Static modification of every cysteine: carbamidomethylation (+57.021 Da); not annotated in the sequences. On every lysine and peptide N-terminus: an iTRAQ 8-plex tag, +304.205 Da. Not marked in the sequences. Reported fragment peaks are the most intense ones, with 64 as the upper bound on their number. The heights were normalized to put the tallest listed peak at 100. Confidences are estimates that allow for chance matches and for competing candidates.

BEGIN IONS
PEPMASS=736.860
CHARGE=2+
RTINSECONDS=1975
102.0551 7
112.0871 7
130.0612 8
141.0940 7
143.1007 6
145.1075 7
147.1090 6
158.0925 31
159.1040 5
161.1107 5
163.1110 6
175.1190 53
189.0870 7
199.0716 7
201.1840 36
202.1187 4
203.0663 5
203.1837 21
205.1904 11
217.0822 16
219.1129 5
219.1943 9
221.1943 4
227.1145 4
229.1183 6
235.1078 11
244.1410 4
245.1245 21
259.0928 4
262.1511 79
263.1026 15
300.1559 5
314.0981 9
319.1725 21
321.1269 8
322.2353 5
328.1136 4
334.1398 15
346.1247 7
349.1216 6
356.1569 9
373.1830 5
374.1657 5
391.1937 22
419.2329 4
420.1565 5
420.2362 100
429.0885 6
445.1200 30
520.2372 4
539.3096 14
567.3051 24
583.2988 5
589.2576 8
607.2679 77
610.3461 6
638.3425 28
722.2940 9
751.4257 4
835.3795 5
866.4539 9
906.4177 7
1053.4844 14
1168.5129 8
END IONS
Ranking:
* DFALDSEESR (near certain, 99%)
PTMs: only the fixed ones
Formula: C55[13C]7H97N16[15N]O24
Matched intensity: 67%
Cleavages seen: 9 of 9
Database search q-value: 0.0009
Peaks accounted for: [(175.1190, "y1"), (262.1511, "y2"), (391.1937, "y3"), (520.2372, "y4"), (607.2679, "y5"), (722.2940, "y6"), (835.3795, "y7"), (906.4177, "y8"), (1053.4844, "y9"), (420.2362, "b1"), (567.3051, "b2"), (638.3425, "b3"), (751.4257, "b4"), (866.4539, "b5"), (158.0925, "y1-NH3"), (244.1410, "y2-H2O"), (245.1245, "y2-NH3"), (373.1830, "y3-H2O"), (374.1657, "y3-NH3"), (589.2576, "y5-H2O"), (539.3096, "a2"), (610.3461, "a3"), (189.0870, "SE-CO internal"), (199.0716, "SE-H2O internal"), (203.0663, "DS internal"), (217.0822, "SE internal"), (219.1129, "FA internal"), (229.1183, "LD internal"), (259.0928, "EE internal"), (300.1559, "ALD internal"), (328.1136, "SEE-H2O internal"), (346.1247, "SEE internal"), (102.0551, "immonium E"), (112.0871, "immonium R-NH3")]

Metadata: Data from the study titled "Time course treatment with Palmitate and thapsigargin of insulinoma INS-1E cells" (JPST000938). The material is from Rattus rattus. Experimental condition: material: INS-1E insulinoma cells; strain: INS-1E. The protein sample was treated with trypsin for digestion. Instrument and fragmentation method: LTQ Orbitrap Velos, HCD.